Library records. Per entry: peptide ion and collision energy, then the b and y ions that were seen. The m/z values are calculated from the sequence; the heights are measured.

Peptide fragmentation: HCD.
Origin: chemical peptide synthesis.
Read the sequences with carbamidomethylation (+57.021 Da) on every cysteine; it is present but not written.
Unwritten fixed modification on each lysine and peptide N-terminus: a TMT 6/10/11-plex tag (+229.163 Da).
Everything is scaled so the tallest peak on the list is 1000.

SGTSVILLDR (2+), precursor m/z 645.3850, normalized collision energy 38
175.119  1000 <y(1)> / 290.146  50 <y(2)> / 317.202  90 <b(1)> / 374.224  40 <b(2)> / 403.230  30 <y(3)> / 475.271  50 <b(3)> / 516.314  30 <y(4)> / 562.303  130 <b(4)> / 629.398  20 <y(5)> / 661.372  280 <b(5)>
728.466  10 <y(6)> / 774.456  190 <b(6)> / 815.499  20 <y(7)> / 887.540  80 <b(7)> / 916.546  10 <y(8)> / 973.568  30 <y(9)> / 1000.624  20 <b(8)> / 1115.651  60 <b(9)>

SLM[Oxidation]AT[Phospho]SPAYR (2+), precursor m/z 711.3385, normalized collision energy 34
175.119  1000 <y(1)> / 317.202  590 <b(1)> / 338.182  80 <y(2)> / 409.219  60 <y(3)> / 430.286  390 <b(2)> / 506.272  660 <y(4)> / 577.322  160 <b(3)> / 593.304  990 <y(5)> / 648.359  160 <b(4)>

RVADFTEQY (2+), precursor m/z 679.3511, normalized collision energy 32
182.081  140 <y(1)> / 310.140  100 <y(2)> / 336.206  660 <b(4)++> / 386.271  60 <b(1)> / 409.740  80 <b(5)++> / 439.182  20 <y(3)> / 460.264  160 <b(6)++> / 485.340  20 <b(2)> / 524.785  900 <b(7)++> / 556.377  40 <b(3)>
588.814  1000 <b(8)++> / 671.404  420 <b(4)> / 687.298  30 <y(5)> / 818.472  100 <b(5)> / 919.520  150 <b(6)> / 1048.562  560 <b(7)> / 1176.621  110 <b(8)>

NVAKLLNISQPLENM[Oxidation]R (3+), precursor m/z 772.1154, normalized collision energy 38
175.119  250 <y(1)> / 322.154  10 <y(2)> / 344.213  310 <b(1)> / 388.192  30 <y(6)++> / 436.197  60 <y(3)> / 436.292  500 <b(4)++> / 443.282  200 <b(2)> / 492.834  580 <b(5)++> / 514.319  140 <b(3)> / 549.376  510 <b(6)++>
565.240  20 <y(4)> / 606.397  1000 <b(7)++> / 662.939  310 <b(8)++> / 678.324  10 <y(5)> / 706.456  310 <b(9)++> / 770.485  340 <b(10)++> / 775.377  80 <y(6)> / 819.011  20 <b(11)++> / 871.577  40 <b(4)> / 875.553  50 <b(12)++>
940.074  50 <b(13)++> / 984.661  30 <b(5)> / 990.467  30 <y(8)> / 997.096  20 <b(14)++> / 1097.745  20 <b(6)> / 1211.788  30 <b(7)> / 1217.594  10 <y(10)> / 1324.872  20 <b(8)> / 1411.904  10 <b(9)> / 1539.962  10 <b(10)>